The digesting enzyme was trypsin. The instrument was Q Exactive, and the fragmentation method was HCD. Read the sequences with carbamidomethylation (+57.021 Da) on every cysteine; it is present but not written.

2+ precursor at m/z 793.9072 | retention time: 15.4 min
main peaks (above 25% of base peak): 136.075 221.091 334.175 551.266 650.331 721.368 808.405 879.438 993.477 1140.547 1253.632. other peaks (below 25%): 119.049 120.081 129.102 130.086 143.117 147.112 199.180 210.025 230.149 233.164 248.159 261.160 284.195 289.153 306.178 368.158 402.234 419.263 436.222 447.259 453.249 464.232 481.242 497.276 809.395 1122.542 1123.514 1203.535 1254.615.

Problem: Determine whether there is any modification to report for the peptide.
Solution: No.

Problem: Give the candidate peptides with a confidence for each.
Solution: YGIIFNASAVSSETK
How sure: 0.99

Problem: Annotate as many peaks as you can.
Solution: 1140.547 = y11; 334.175 = b3; 993.477 = y10; 808.405 = y8; 221.091 = b2; 1253.632 = y12; 879.438 = y9; 136.075 = imm. Y; 551.266 = y5; 650.331 = y6; 721.368 = y7; 248.159 = y2; 419.263 = a4; 464.232 = y4; 284.195 = int(GII); 120.081 = imm. F; 233.164 = int(IF-CO); 261.160 = int(IF); 129.102 = y1-H2O; 147.112 = y1; 130.086 = y1-NH3; 306.178 = a3; 230.149 = y2-H2O; 1123.514 = y11-NH3; 447.259 = b4; 1122.542 = y11-H2O

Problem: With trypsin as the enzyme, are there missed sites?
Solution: No missed sites.

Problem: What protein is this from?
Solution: Nucleolar protein 56 (nop56, Q54MT2, Dictyostelium discoideum), residues 347 to 361.

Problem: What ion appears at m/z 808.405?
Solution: m/z 808.405 is labelled y8, which refers to the last 8 residues (SAVSSETK), charge 1+.